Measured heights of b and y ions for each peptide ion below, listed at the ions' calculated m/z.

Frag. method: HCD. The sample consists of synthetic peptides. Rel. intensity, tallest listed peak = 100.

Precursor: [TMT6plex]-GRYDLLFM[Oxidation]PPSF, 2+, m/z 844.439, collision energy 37
166.086 ... 2 y1, 253.118 ... 8 y2, 350.171 ... 37 y3, 443.293 ... 4 b2, 447.224 ... 100 y4
474.279 ... 17 b6++, 547.813 ... 38 b7++, 594.259 ... 1 y5, 606.356 ... 1 b3, 621.331 ... 27 b8++
669.858 ... 3 b9++, 721.383 ... 27 b4, 761.900 ... 1 b11++, 834.467 ... 9 b5, 947.551 ... 17 b6
1094.620 ... 35 b7, 1241.655 ... 10 b8

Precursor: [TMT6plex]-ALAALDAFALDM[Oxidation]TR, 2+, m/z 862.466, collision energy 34
175.119 ... 37 y1, 276.167 ... 11 y2, 301.207 ... 100 b1, 414.291 ... 92 b2, 423.202 ... 42 y3
485.328 ... 81 b3, 556.366 ... 74 b4, 669.450 ... 38 b5, 722.350 ... 6 y6, 784.477 ... 97 b6
855.514 ... 50 b7, 940.456 ... 30 y8, 1002.582 ... 27 b8, 1055.483 ... 7 y9, 1073.619 ... 23 b9
1186.703 ... 11 b10, 1239.604 ... 9 y11, 1301.730 ... 29 b11, 1310.641 ... 10 y12, 1423.725 ... 6 y13

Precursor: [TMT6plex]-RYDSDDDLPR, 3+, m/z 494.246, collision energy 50
136.589 ... 2 y2++, 175.119 ... 100 y1, 193.132 ... 2 y3++, 193.639 ... 32 b1++, 272.172 ... 55 y2
332.684 ... 56 b3++, 376.200 ... 4 b4++, 385.256 ... 49 y3, 386.271 ... 15 b1, 433.714 ... 33 b5++
491.227 ... 25 b6++, 500.283 ... 15 y4, 548.741 ... 12 b7++, 549.335 ... 3 b2, 615.310 ... 7 y5
664.362 ... 5 b3, 730.337 ... 3 y6, 751.394 ... 2 b4, 817.369 ... 3 y7, 866.421 ... 5 b5
932.396 ... 1 y8, 981.448 ... 4 b6, 1096.474 ... 3 b7

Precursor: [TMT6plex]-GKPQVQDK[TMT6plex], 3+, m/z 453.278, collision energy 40
246.155 ... 2 y2++, 320.703 ... 2 b4++, 376.276 ... 56 y1, 415.287 ... 100 b2, 491.303 ... 26 y2
619.361 ... 28 y3, 640.398 ... 8 b4, 718.430 ... 17 y4, 846.488 ... 2 y5

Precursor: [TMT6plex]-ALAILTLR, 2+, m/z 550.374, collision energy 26
175.119 ... 100 y1, 301.207 ... 30 b1, 389.251 ... 5 y3, 414.291 ... 23 b2, 485.328 ... 27 b3
502.335 ... 10 y4, 598.413 ... 36 b4, 615.419 ... 10 y5, 686.456 ... 29 y6, 711.497 ... 43 b5
799.540 ... 37 y7, 812.544 ... 51 b6, 925.628 ... 19 b7

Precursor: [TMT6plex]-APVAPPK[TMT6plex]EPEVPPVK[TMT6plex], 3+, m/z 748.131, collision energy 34
286.702 ... 4 y3++, 301.207 ... 75 b1, 335.228 ... 18 y4++, 376.276 ... 21 y1, 398.260 ... 4 b2
497.328 ... 14 b3, 560.368 ... 14 b7++, 568.366 ... 39 b4, 572.397 ... 18 y3, 624.889 ... 50 b8++
669.450 ... 100 y4, 737.937 ... 50 b10++, 768.518 ... 11 y5, 787.471 ... 39 b11++, 789.487 ... 7 y10++
838.013 ... 54 y11++, 873.532 ... 11 y12++, 971.593 ... 29 y14++, 994.613 ... 18 y7

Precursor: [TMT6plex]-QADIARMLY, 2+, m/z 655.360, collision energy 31
182.081 ... 9 y1, 295.165 ... 7 y2, 358.229 ... 24 b1, 429.266 ... 9 b2, 442.761 ... 42 b6++
508.281 ... 23 b7++, 544.293 ... 94 b3, 564.823 ... 58 b8++, 582.307 ... 4 y4, 653.344 ... 8 y5
657.377 ... 39 b4, 728.414 ... 16 b5, 766.428 ... 100 y6, 881.455 ... 12 y7, 952.492 ... 34 y8

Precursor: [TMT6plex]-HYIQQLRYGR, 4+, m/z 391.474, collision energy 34
175.119 ... 15 y1, 184.118 ... 13 b1++, 232.140 ... 6 y2, 265.650 ... 4 b2++, 276.156 ... 2 y4++
322.192 ... 2 b3++, 332.698 ... 5 y5++, 367.229 ... 91 b1, 386.221 ... 3 b4++, 395.204 ... 15 y3
396.727 ... 17 y6++, 460.757 ... 100 y7++, 463.593 ... 2 b9+++, 517.299 ... 57 y8++, 530.292 ... 34 b2
598.830 ... 15 y9++, 643.377 ... 4 b3

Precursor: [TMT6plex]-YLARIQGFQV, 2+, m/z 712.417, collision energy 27
246.145 ... 16 y2, 393.234 ... 29 b1, 450.235 ... 3 y4, 487.803 ... 16 b6++, 506.318 ... 13 b2
516.314 ... 5 b7++, 577.355 ... 7 b3, 578.293 ... 3 y5, 589.848 ... 19 b8++, 653.877 ... 100 b9++
733.456 ... 5 b4, 846.540 ... 4 b5, 918.516 ... 8 y8, 974.598 ... 4 b6, 1031.600 ... 15 y9
1178.688 ... 6 b8

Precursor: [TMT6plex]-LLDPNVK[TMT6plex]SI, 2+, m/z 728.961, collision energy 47
343.254 ... 89 b1, 456.338 ... 31 b2, 571.365 ... 100 b3, 576.392 ... 23 y3, 668.418 ... 15 b4
675.460 ... 8 y4, 782.461 ... 12 b5, 789.503 ... 4 y5, 881.529 ... 3 b6, 886.556 ... 23 y6
1001.583 ... 2 y7

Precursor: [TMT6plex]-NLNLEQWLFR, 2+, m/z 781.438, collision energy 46
175.119 ... 78 y1, 322.187 ... 18 y2, 344.213 ... 94 b1, 435.271 ... 11 y3, 457.297 ... 43 b2
571.340 ... 100 b3, 621.351 ... 9 y4, 684.424 ... 38 b4, 749.409 ... 14 y5, 813.467 ... 48 b5
878.452 ... 3 y6, 941.525 ... 20 b6, 991.536 ... 4 y7, 1105.579 ... 3 y8, 1218.663 ... 2 y9
1387.757 ... 2 b9

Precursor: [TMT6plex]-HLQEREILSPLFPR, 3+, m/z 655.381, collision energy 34
175.119 ... 45 y1, 272.172 ... 34 y2, 304.690 ... 8 b3++, 315.192 ... 20 y5++, 358.708 ... 4 y6++
367.229 ... 40 b1, 369.211 ... 7 b4++, 419.240 ... 13 y3, 447.261 ... 54 b5++, 480.313 ... 23 b2
511.783 ... 36 b6++, 532.324 ... 6 y4, 536.313 ... 5 y9++, 568.325 ... 21 b7++, 608.372 ... 15 b3
614.364 ... 57 y10++, 624.867 ... 24 b8++, 629.377 ... 63 y5, 668.383 ... 69 b9++, 678.885 ... 10 y11++
716.409 ... 60 y6, 716.909 ... 12 b10++, 737.414 ... 20 b4, 742.915 ... 12 y12++, 773.451 ... 100 b11++
799.457 ... 40 y13++, 829.493 ... 47 y7, 846.985 ... 56 b12++, 895.512 ... 17 b13++, 942.577 ... 27 y8
1071.620 ... 17 y9